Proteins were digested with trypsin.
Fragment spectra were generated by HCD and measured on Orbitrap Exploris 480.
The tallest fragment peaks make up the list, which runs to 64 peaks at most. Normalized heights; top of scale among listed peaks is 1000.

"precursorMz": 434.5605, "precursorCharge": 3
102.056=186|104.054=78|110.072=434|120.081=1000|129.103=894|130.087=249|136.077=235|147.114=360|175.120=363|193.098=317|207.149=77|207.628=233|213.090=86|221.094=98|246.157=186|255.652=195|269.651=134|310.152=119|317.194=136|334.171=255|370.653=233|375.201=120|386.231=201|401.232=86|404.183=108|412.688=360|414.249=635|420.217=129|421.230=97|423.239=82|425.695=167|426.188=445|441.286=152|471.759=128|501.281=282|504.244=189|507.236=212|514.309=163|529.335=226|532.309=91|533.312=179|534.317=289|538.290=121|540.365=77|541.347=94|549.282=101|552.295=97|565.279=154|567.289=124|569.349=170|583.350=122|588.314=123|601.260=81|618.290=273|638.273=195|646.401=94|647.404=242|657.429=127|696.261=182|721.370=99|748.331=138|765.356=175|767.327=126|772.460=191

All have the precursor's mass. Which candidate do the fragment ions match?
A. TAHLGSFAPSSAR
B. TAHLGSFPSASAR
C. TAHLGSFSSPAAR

Answer: C
Tally of matched b and y ions: 7 for A, 6 for B and 10 for C.

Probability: 99%
Assigned peaks: y1+ (175.12), y2+ (246.16), y3+ (317.19), y4+ (414.25), y4++ (207.63), y5+ (501.28), y6+ (588.31), b3+ (310.15), b4+ (423.24), b6+ (567.29), b6-H2O+ (549.28), immonium H (110.07), immonium F (120.08)
Further peaks fit a co-eluting peptide: RFPHEMSGGMR (3+, m/z 435.54): b3+ (401.23), y5+ (507.24), b4+ (538.29), y7+ (767.33)